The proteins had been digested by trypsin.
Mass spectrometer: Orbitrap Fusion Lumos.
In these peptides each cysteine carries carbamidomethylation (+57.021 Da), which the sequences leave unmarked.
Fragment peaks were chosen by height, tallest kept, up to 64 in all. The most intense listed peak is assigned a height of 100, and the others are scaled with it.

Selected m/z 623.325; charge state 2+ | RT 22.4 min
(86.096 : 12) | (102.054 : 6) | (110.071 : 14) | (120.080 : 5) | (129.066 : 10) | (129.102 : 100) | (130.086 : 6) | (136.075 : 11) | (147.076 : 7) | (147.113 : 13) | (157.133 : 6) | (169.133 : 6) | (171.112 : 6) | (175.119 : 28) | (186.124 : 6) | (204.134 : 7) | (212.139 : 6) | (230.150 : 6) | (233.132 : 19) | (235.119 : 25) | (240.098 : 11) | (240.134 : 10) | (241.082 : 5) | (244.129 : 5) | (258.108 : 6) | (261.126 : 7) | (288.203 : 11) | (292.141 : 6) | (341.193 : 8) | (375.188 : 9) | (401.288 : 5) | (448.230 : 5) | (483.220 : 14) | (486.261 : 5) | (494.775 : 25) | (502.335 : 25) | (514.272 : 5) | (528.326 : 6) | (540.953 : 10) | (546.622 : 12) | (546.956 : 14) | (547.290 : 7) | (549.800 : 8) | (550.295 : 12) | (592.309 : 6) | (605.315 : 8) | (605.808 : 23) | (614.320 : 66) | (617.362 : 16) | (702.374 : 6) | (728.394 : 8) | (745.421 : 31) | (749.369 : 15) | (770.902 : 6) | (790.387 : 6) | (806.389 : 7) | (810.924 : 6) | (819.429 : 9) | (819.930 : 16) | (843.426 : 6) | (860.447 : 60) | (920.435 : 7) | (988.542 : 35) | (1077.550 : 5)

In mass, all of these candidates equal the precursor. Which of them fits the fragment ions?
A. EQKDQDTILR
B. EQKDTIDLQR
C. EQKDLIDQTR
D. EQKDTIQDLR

Answer: A
Matched b and y ions: 10 for A, 6 for B, 7 for C and 8 for D.

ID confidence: very strong
Marked peaks:
p-H2O^2+	614.32
y7	860.45
y8	988.54
y6	745.42
y1	175.12
y8^2+	494.78
y4	502.34
y5	617.36
b4-H2O	483.22
imm L/I	86.10
y9-NH3^2+	550.30
y2	288.20
b2-H2O	240.10
y9-H2O^2+	549.80
y6-NH3	728.39
a1	102.05
b2	258.11
y7-NH3	843.43
y3	401.29
y8-NH3^2+	486.26
b2-NH3	241.08
int(KD)	244.13